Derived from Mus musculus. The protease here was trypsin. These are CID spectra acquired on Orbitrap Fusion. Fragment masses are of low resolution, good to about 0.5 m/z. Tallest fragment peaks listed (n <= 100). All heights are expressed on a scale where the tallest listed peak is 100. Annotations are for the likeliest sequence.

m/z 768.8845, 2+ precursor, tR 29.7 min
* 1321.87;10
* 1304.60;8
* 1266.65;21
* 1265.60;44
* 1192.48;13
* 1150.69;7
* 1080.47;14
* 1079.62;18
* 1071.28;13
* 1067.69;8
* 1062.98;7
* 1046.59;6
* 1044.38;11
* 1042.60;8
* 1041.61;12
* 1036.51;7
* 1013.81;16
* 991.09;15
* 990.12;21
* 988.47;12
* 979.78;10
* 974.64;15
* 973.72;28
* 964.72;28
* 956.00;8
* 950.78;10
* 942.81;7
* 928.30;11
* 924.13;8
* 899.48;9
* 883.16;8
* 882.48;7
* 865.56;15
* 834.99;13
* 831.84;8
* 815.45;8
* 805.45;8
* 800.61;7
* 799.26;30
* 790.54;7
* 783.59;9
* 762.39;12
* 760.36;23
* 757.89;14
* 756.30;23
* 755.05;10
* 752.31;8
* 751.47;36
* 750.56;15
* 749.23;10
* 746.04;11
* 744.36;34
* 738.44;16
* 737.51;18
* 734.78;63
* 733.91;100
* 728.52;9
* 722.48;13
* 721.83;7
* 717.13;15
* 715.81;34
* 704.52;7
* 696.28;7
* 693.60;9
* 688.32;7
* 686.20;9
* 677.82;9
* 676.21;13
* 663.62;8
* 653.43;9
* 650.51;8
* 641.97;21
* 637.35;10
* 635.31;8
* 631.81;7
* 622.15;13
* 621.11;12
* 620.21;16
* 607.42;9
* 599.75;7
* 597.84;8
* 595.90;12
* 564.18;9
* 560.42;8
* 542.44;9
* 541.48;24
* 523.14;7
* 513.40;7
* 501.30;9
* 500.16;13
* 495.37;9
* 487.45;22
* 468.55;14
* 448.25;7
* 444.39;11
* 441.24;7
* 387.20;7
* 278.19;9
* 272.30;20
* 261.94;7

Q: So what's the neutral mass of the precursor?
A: In daltons, 1535.754, from (m/z − 1.00728) × 2.

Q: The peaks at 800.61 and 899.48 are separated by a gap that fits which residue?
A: The residue matching the gap of 98.87 is valine (V), residue mass 99.07.

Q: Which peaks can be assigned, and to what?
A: 272.30 -> y2 | 387.20 -> y3 | 441.24 -> b4-17 | 737.51 -> y6 | 800.61 -> b7 | 865.56 -> y7 | 882.48 -> b8-17 | 899.48 -> b8 | 964.72 -> y8 | 1079.62 -> y9 | 1080.47 -> y9 iso1 | 1150.69 -> b10 | 1265.60 -> b11 | 1266.65 -> b11 iso1 | 1321.87 -> y11

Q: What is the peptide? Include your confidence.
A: SQELDVQVK(+8.01)DDSR(+10.01)
How sure: 99%
Not ruled out: none